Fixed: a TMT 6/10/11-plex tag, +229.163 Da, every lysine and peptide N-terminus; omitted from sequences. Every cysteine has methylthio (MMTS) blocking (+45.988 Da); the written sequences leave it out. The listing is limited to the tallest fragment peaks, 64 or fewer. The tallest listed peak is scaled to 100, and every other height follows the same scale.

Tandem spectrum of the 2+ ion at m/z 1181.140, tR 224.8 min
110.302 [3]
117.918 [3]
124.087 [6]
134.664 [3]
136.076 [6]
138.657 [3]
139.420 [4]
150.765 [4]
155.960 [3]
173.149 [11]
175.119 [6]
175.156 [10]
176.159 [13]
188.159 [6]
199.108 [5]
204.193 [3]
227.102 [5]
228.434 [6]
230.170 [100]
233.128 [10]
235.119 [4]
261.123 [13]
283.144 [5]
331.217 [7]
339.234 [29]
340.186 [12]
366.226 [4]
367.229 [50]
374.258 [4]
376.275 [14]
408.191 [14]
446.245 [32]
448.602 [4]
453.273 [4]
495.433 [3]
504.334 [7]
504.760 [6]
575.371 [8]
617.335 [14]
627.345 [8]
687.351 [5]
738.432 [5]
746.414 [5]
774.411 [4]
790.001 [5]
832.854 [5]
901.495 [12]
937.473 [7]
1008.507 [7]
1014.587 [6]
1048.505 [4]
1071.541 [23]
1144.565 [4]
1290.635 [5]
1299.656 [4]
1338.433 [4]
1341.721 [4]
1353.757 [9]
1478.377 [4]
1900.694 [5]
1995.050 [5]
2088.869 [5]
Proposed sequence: HPYFYAPELLYYAQK, high, 99%
Elemental formula: C111[13C]8H167N21[15N]2O27 | Monoisotopic mass: 2360.2611 Da | Share of listed intensity explained: 53% | Backbone bonds with an ion: 11 of 14 | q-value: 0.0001 | Organism: Oryctolagus cuniculus | Observed mass: 2360.265 Da | Residues whose order the peaks leave open: P2-Y3, P7-L9
Labelled peaks:
- 230.170: cleaved tag
- 367.229: b1
- 339.234: a1
- 408.191: int PYF
- 376.275: y1
- 340.186: int PEL
- 901.495: y5
- 1353.757: y9
- 575.371: y3
- 627.345: b3
- 504.334: y2
- 1008.507: b6
- 937.473: b5
- 1014.587: y6
- 136.076: immonium Y
- 1995.050: y14
- 746.414: a4
- 738.432: y4
- 453.273: int PELL
- 774.411: b4

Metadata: This sample is of Oryctolagus cuniculus origin. The sample: strain: New Zealand White; material: left ventricular myocardium; tmt channels: daunorubicin-treated and saline control, 3 animals each. Digestion enzyme: trypsin. The spectra come from Q Exactive, and fragmentation was by HCD.